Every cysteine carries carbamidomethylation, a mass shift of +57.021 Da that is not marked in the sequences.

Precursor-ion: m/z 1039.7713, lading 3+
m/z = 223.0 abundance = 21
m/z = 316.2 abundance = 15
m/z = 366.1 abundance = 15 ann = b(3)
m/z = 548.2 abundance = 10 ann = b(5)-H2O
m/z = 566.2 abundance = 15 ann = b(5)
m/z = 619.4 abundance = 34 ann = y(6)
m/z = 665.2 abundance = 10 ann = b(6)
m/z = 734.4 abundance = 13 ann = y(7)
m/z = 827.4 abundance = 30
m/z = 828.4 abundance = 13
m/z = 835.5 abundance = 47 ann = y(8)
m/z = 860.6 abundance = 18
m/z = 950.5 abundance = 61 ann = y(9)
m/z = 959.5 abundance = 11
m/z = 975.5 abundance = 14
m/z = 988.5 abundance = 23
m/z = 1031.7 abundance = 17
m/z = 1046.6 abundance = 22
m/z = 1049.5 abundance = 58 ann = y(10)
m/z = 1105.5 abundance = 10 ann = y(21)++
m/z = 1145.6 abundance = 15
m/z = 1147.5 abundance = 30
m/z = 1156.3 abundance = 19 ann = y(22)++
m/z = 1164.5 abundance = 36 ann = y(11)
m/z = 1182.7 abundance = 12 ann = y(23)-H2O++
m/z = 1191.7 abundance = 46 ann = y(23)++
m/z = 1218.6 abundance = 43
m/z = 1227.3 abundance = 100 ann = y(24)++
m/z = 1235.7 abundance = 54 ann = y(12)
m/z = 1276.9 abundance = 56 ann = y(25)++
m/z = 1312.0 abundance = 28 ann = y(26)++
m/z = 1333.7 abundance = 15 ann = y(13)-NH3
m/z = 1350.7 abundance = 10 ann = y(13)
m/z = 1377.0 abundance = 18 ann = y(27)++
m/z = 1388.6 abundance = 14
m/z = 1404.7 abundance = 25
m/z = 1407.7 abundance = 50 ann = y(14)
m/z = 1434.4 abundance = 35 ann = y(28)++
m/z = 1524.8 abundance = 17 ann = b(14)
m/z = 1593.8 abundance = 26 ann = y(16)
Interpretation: SYDEAVAATERSEDADGDADVDTDTTAGNR
Match confidence: 0.99
Elemental formula: C122H189N37O59; Theoretical neutral mass: 3116.2926 Da; Intensity explained: 72%; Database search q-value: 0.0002; Order not fixed by the main ion series: S1-Y2, E10-D14, A15-D16, T25-R30

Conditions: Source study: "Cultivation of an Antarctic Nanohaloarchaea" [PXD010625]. Conditions of this sample: run type: fraction series; organism: Candidatus Nanohaloarchaeum antarcticus with Halorubrum lacusprofundi (enrichment co-culture); material: cells (whole cell protein extract); extract: SDS-PAGE gel slice, in-gel trypsin digest; fraction: gel slice 95-175 kDa. Proteins were subjected to digestion with trypsin. Instrument | Orbitrap Fusion Lumos. Fragment masses are of low resolution, good to about 0.5 m/z.